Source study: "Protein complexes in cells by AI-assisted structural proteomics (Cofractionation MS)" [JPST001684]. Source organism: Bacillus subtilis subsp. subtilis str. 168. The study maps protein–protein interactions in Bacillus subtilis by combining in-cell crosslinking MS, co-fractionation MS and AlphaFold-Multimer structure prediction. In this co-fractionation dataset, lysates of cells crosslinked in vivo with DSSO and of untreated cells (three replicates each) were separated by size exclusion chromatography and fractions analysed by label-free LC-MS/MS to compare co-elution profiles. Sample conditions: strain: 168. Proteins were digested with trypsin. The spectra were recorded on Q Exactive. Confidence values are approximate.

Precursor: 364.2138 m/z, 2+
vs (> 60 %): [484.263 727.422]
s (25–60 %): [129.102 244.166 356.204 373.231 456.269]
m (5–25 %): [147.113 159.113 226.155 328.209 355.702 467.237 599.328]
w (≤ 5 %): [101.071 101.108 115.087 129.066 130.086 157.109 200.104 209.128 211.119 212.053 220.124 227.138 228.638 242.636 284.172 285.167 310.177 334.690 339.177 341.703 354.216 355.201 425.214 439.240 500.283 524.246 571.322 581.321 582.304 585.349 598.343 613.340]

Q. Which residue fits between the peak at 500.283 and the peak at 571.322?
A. Between the peaks lies a gap of 71.039, matching alanine (A), for which the residue mass is 71.037.

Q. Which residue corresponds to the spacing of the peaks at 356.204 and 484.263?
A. A gap of 128.059 fits glutamine (Q), residue mass 128.059.

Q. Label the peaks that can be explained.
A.
  147.113 y1
  244.166 y2
  500.283 y5
  571.322 y6
  285.167 b3
  356.204 b4
  484.263 b5
  242.636 b5++
  581.321 b6
  129.102 y1-H2O
  130.086 y1-NH3
  226.155 y2-H2O
  227.138 y2-NH3
  354.216 y3-H2O
  355.201 y3-NH3
  211.119 b2-NH3
  339.177 b4-NH3
  467.237 b5-NH3
  328.209 a4
  456.269 a5
  355.702 prec-NH3++
  727.422 prec
  129.066 AG internal
  200.104 AQ internal
  101.071 Q immonium
  101.108 K immonium

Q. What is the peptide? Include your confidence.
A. RAGAQPK - confident

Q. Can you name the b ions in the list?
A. b3, b4, b5 and b6.

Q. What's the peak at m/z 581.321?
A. The peak at m/z 581.321 is b6: the first 6 residues (RAGAQP), charge 1+.